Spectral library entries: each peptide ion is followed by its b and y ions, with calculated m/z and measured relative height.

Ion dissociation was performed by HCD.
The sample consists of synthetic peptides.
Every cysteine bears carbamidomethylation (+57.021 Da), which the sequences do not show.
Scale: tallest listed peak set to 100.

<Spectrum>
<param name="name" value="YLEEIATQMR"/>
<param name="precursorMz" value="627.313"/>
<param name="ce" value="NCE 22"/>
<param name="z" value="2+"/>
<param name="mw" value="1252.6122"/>
<ms2>
<peak productMz="175.1190" intensity="5" label="y1"/>
<peak productMz="277.1547" intensity="64" label="b2"/>
<peak productMz="306.1594" intensity="13" label="y2"/>
<peak productMz="360.1971" intensity="2" label="y6++"/>
<peak productMz="406.1973" intensity="23" label="b3"/>
<peak productMz="434.2180" intensity="13" label="y3"/>
<peak productMz="489.2397" intensity="12" label="y8++"/>
<peak productMz="535.2657" intensity="57" label="y4"/>
<peak productMz="545.7817" intensity="8" label="y9++"/>
<peak productMz="606.3028" intensity="100" label="y5"/>
<peak productMz="648.3239" intensity="22" label="b5"/>
<peak productMz="719.3868" intensity="52" label="y6"/>
<peak productMz="820.4087" intensity="3" label="b7"/>
<peak productMz="848.4294" intensity="44" label="y7"/>
<peak productMz="948.4673" intensity="4" label="b8"/>
<peak productMz="977.4720" intensity="99" label="y8"/>
<peak productMz="1079.5078" intensity="2" label="b9"/>
<peak productMz="1090.5562" intensity="6" label="y9"/>
</ms2>
</Spectrum>

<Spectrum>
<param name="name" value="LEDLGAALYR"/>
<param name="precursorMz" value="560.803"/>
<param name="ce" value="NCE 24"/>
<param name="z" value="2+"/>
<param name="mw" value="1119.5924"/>
<ms2>
<peak productMz="175.1190" intensity="4" label="y1"/>
<peak productMz="243.1339" intensity="65" label="b2"/>
<peak productMz="338.1823" intensity="9" label="y2"/>
<peak productMz="358.1609" intensity="66" label="b3"/>
<peak productMz="382.2267" intensity="1" label="y7++"/>
<peak productMz="451.2664" intensity="10" label="y3"/>
<peak productMz="471.2449" intensity="11" label="b4"/>
<peak productMz="504.2614" intensity="2" label="y9++"/>
<peak productMz="522.3035" intensity="23" label="y4"/>
<peak productMz="528.2664" intensity="4" label="b5"/>
<peak productMz="593.3406" intensity="19" label="y5"/>
<peak productMz="599.3035" intensity="5" label="b6"/>
<peak productMz="650.3621" intensity="100" label="y6"/>
<peak productMz="670.3406" intensity="3" label="b7"/>
<peak productMz="763.4461" intensity="23" label="y7"/>
<peak productMz="783.4247" intensity="1" label="b8"/>
<peak productMz="878.4730" intensity="100" label="y8"/>
<peak productMz="1007.5156" intensity="14" label="y9"/>
</ms2>
</Spectrum>

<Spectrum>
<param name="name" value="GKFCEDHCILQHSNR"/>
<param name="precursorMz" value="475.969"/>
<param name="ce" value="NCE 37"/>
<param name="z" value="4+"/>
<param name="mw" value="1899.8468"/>
<ms2>
<peak productMz="175.1190" intensity="25" label="y1"/>
<peak productMz="186.1237" intensity="36" label="b2"/>
<peak productMz="257.1300" intensity="30" label="y4++"/>
<peak productMz="289.1619" intensity="13" label="y2"/>
<peak productMz="333.1921" intensity="11" label="b3"/>
<peak productMz="376.1939" intensity="89" label="y3"/>
<peak productMz="377.7014" intensity="9" label="y6++"/>
<peak productMz="388.8612" intensity="7" label="y9+++"/>
<peak productMz="427.2035" intensity="3" label="y10+++"/>
<peak productMz="434.2434" intensity="5" label="y7++"/>
<peak productMz="437.6793" intensity="3" label="b7++"/>
<peak productMz="513.2528" intensity="100" label="y4"/>
<peak productMz="514.2587" intensity="36" label="y8++"/>
<peak productMz="517.6946" intensity="13" label="b8++"/>
<peak productMz="523.5613" intensity="10" label="y12+++"/>
<peak productMz="572.5841" intensity="4" label="y13+++"/>
<peak productMz="582.7882" intensity="22" label="y9++"/>
<peak productMz="640.3016" intensity="8" label="y10++"/>
<peak productMz="641.3114" intensity="61" label="y5"/>
<peak productMz="704.8229" intensity="12" label="y11++"/>
<peak productMz="754.3954" intensity="51" label="y6"/>
<peak productMz="784.8383" intensity="14" label="y12++"/>
<peak productMz="867.4796" intensity="19" label="y7"/>
<peak productMz="874.3512" intensity="8" label="b7"/>
<peak productMz="1027.5101" intensity="23" label="y8"/>
<peak productMz="1034.3818" intensity="3" label="b8"/>
</ms2>
</Spectrum>

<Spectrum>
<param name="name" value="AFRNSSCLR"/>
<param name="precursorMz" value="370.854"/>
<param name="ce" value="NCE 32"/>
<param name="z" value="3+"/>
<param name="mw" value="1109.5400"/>
<ms2>
<peak productMz="175.1190" intensity="59" label="y1"/>
<peak productMz="188.1106" intensity="1" label="b3++"/>
<peak productMz="219.1128" intensity="4" label="b2"/>
<peak productMz="224.6205" intensity="2" label="y3++"/>
<peak productMz="245.1321" intensity="1" label="b4++"/>
<peak productMz="288.2030" intensity="42" label="y2"/>
<peak productMz="375.2139" intensity="17" label="b3"/>
<peak productMz="446.7245" intensity="53" label="y7++"/>
<peak productMz="448.2337" intensity="87" label="y3"/>
<peak productMz="489.2568" intensity="17" label="b4"/>
<peak productMz="520.2587" intensity="100" label="y8++"/>
<peak productMz="535.2657" intensity="33" label="y4"/>
<peak productMz="576.2889" intensity="10" label="b5"/>
<peak productMz="622.2977" intensity="13" label="y5"/>
<peak productMz="663.3209" intensity="4" label="b6"/>
<peak productMz="736.3406" intensity="20" label="y6"/>
</ms2>
</Spectrum>

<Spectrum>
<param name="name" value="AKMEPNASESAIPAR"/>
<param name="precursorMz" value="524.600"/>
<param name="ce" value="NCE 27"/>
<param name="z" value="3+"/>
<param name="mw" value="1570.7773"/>
<ms2>
<peak productMz="172.1080" intensity="9" label="y3++"/>
<peak productMz="175.1190" intensity="9" label="y1"/>
<peak productMz="200.1394" intensity="7" label="b2"/>
<peak productMz="228.6501" intensity="4" label="y4++"/>
<peak productMz="246.1561" intensity="1" label="y2"/>
<peak productMz="307.6847" intensity="4" label="y6++"/>
<peak productMz="331.1798" intensity="2" label="b3"/>
<peak productMz="336.1627" intensity="5" label="b6++"/>
<peak productMz="343.2088" intensity="100" label="y3"/>
<peak productMz="371.6812" intensity="9" label="b7++"/>
<peak productMz="415.1973" intensity="5" label="b8++"/>
<peak productMz="456.2929" intensity="41" label="y4"/>
<peak productMz="460.2224" intensity="17" label="b4"/>
<peak productMz="479.7186" intensity="3" label="b9++"/>
<peak productMz="523.2346" intensity="4" label="b10++"/>
<peak productMz="527.3300" intensity="33" label="y5"/>
<peak productMz="556.7884" intensity="11" label="y11++"/>
<peak productMz="557.2752" intensity="6" label="b5"/>
<peak productMz="558.7531" intensity="5" label="b11++"/>
<peak productMz="614.3621" intensity="71" label="y6"/>
<peak productMz="671.3181" intensity="14" label="b6"/>
<peak productMz="742.3552" intensity="21" label="b7"/>
<peak productMz="743.4046" intensity="28" label="y7"/>
<peak productMz="829.3873" intensity="9" label="b8"/>
<peak productMz="830.4366" intensity="13" label="y8"/>
<peak productMz="901.4738" intensity="3" label="y9"/>
<peak productMz="958.4299" intensity="8" label="b9"/>
<peak productMz="1045.4619" intensity="4" label="b10"/>
<peak productMz="1116.4990" intensity="16" label="b11"/>
<peak productMz="1229.5830" intensity="1" label="b12"/>
</ms2>
</Spectrum>

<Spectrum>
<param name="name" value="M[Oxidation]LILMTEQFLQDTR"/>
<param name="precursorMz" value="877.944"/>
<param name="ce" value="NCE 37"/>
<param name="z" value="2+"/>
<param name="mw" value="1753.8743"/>
<ms2>
<peak productMz="175.1190" intensity="18" label="y1"/>
<peak productMz="261.1267" intensity="74" label="b2"/>
<peak productMz="276.1666" intensity="100" label="y2"/>
<peak productMz="374.2108" intensity="94" label="b3"/>
<peak productMz="391.1936" intensity="10" label="y3"/>
<peak productMz="487.2949" intensity="5" label="b4"/>
<peak productMz="519.2521" intensity="10" label="y4"/>
<peak productMz="632.3362" intensity="13" label="y5"/>
<peak productMz="779.4046" intensity="15" label="y6"/>
<peak productMz="907.4632" intensity="19" label="y7"/>
<peak productMz="1137.5535" intensity="50" label="y9"/>
<peak productMz="1268.5940" intensity="64" label="y10"/>
<peak productMz="1381.6780" intensity="71" label="y11"/>
<peak productMz="1494.7621" intensity="24" label="y12"/>
</ms2>
</Spectrum>

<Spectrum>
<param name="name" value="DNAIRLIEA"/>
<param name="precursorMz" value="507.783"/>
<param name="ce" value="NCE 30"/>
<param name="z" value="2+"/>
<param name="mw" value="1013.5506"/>
<ms2>
<peak productMz="219.0975" intensity="22" label="y2"/>
<peak productMz="230.0771" intensity="95" label="b2"/>
<peak productMz="285.6534" intensity="11" label="b5++"/>
<peak productMz="301.1143" intensity="36" label="b3"/>
<peak productMz="342.1954" intensity="8" label="b6++"/>
<peak productMz="463.2587" intensity="5" label="b8++"/>
<peak productMz="570.2994" intensity="31" label="b5"/>
<peak productMz="601.3668" intensity="55" label="y5"/>
<peak productMz="683.3835" intensity="70" label="b6"/>
<peak productMz="714.4509" intensity="70" label="y6"/>
<peak productMz="785.4880" intensity="97" label="y7"/>
<peak productMz="796.4676" intensity="100" label="b7"/>
<peak productMz="925.5101" intensity="33" label="b8"/>
</ms2>
</Spectrum>

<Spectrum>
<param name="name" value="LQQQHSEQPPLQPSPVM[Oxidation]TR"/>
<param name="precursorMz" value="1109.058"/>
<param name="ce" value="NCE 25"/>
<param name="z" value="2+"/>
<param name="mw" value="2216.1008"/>
<ms2>
<peak productMz="635.3260" intensity="14" label="b5"/>
<peak productMz="803.4080" intensity="57" label="y7"/>
<peak productMz="851.4006" intensity="14" label="b7"/>
<peak productMz="979.4592" intensity="100" label="b8"/>
<peak productMz="1238.6561" intensity="86" label="y11"/>
<peak productMz="1414.7074" intensity="29" label="b12"/>
</ms2>
</Spectrum>